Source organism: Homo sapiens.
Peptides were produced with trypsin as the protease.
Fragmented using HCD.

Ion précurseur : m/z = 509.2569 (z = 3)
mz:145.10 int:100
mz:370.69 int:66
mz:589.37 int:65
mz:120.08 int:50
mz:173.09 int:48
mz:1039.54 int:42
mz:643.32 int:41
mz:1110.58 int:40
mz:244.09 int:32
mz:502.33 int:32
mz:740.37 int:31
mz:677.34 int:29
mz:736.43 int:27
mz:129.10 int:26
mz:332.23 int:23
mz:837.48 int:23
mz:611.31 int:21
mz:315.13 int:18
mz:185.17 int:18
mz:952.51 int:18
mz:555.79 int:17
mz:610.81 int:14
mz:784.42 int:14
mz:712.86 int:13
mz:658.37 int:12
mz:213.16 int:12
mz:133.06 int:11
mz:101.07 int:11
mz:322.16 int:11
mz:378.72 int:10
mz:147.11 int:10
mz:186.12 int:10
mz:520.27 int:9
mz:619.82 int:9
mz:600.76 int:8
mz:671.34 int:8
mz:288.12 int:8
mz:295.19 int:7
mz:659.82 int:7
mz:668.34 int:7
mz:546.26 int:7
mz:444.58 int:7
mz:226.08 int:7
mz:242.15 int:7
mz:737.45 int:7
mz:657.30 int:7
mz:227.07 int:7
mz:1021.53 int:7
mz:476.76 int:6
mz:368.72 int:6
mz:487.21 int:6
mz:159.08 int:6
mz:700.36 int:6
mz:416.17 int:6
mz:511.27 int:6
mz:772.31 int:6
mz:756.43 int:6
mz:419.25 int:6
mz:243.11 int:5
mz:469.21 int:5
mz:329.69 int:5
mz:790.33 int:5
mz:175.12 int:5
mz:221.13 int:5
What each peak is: 147.11 y1 +K; 332.23 y3 +GK; 502.33 y5 +GI; 589.37 y6 +S; 295.19 y6^2; 736.43 y7 +F; 368.72 y7^2; 837.48 y8 +T; 419.25 y8^2; 952.51 y9 +D; 476.76 y9^2; 1039.54 y10 +S; 520.27 y10^2; 1110.58 y11 +A; 555.79 y11^2; 619.82 y12^2 +Q; 677.34 y13^2 +N[+0.9840]; 712.86 y14^2 +A; 173.09 b2 +TA; 288.12 b3 +N[+0.9840]; 416.17 b4 +Q; 487.21 b5 +A; 129.10 y1-18; 1021.53 y10-18; 511.27 y10-18^2; 610.81 y12-18^2; 611.31 y12-17^2; 668.34 y13-18^2; 469.21 b5-18; 772.31 b8-18; 145.10 a2; 159.08 internal AS; 186.12 internal GK; 244.09 internal N[+0.9840]Q; 315.13 internal AN[+0.9840]Q; 101.07 Q immonium; 120.08 F immonium
Sequence: TAN[+0.9840]QASDTFSGIGKK (firm, 99%)
PTMs: deamidation on N3; Molecular formula: C64H104N18O25; Cleavages seen: 12 of 14; Source protein: Adipogenesis regulatory factor (ADIRF, Q15847); Neutral mass: 1524.749 Da